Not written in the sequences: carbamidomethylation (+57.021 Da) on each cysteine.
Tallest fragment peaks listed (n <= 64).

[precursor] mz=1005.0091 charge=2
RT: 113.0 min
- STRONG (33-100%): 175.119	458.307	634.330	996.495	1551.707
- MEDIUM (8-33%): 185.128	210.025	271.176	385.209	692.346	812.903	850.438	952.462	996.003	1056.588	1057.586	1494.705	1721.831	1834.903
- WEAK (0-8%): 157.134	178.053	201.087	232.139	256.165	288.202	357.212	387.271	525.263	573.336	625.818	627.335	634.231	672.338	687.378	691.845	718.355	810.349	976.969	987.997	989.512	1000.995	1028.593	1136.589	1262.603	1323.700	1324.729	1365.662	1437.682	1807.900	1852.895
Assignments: a2 at 157.134 | y1 at 175.119 | b2 at 185.128 | internal AE at 201.087 | b3 at 256.165 | y2-NH3 at 271.176 | y2 at 288.202 | a4 at 357.212 | b4 at 385.209 | y3 at 387.271 | y4 at 458.307 | y5 at 573.336 | y10-NH3++ at 625.818 | b6 at 627.335 | y10++ at 634.330 | y6 at 687.378 | y11++ at 691.845 | y11++ M+1 at 692.346 | y13++ at 812.903 | y7 at 850.438 | y8-NH3 at 989.512 | precursor-H2O++ at 996.003 | precursor-NH3++ at 996.495 | y9-NH3 at 1136.589 | y11-NH3 at 1365.662 | y12-NH3 at 1494.705 | b13 at 1551.707 | b16 at 1834.903
Peptide call: ALAELEDNFRYNDAVIR [0.99]
Mods: none
Precursor mass error: +1.1 ppm
Explained intensity: 81%
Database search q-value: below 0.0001
Source protein: Small ribosomal subunit protein bS6 (rpsF, Q9HUM9)

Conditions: Sample: Pseudomonas aeruginosa PAO1. Protein digestion was performed with trypsin. Instrument | Q Exactive.